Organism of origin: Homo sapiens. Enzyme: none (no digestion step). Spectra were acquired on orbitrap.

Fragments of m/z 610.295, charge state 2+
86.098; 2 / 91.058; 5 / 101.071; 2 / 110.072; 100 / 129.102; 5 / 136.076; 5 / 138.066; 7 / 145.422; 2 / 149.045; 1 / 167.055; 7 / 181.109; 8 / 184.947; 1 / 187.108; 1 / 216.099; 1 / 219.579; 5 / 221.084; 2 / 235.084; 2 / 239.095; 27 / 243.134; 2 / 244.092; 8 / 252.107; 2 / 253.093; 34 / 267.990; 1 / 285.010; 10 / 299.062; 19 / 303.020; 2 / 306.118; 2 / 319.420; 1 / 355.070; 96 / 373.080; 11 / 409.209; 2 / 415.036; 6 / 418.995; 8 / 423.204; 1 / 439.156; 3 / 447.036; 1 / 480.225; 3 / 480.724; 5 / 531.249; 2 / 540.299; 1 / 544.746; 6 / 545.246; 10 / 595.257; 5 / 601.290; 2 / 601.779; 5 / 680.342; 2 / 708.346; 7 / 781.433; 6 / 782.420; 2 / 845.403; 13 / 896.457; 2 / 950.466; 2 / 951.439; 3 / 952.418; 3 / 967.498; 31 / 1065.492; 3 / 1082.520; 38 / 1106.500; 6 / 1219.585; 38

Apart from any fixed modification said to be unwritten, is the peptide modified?
None to report.

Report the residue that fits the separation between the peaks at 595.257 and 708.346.
The separation is 113.089, consistent with leucine or isoleucine (L/I) at residue mass 113.084.

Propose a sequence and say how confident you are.
HDADRIHNEL
ID confidence: almost certain, 99%

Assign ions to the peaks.
imm. L/I (86.098), imm. H (110.072), int NE-CO (216.099), b2-H2O (235.084), y2-H2O (243.134), int NE (244.092), int HN (252.107), b2 (253.093), b3-H2O (306.118), b7^2 (423.204), b4 (439.156), b8^2 (480.225), b9^2 (544.746), b5 (595.257), prec-H2O^2 (601.290), prec-NH3^2 (601.779), a6 (680.342), b6 (708.346), y6 (781.433), b7 (845.403), y7 (896.457), y8-NH3 (950.466), y8 (967.498), y9-NH3 (1065.492), y9 (1082.520), prec (1219.585)

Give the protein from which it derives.
Phosphatidylinositol 4-kinase alpha (PI4KA, P42356), residues 419 to 428.